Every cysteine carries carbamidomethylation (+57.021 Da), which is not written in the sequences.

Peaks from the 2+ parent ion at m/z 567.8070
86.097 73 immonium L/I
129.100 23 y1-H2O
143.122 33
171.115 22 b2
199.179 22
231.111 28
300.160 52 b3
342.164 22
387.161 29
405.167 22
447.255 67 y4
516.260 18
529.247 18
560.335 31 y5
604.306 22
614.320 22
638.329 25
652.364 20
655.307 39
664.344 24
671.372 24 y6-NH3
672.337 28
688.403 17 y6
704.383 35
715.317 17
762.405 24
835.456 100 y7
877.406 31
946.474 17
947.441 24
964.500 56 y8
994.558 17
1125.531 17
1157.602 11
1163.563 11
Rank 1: GLEFQISNVK
Assignment confidence: 99%
PTMs: none; Molecular formula: C51H83N13O16; Matched intensity: 45%; Cleavages seen: 5 of 9; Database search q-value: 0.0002; Source protein: Nuclear valosin-containing protein-like (NVL, O15381); Organism: Homo sapiens; Measured neutral mass: 1133.599 Da

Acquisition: The sample was taken from Homo sapiens. Recorded for this sample: strain: induced pluripotent stem cell line 606A1, passage 46; material: cell lysate. Proteins were cut into peptides with trypsin. What were the spectra measured on? TripleTOF 5600.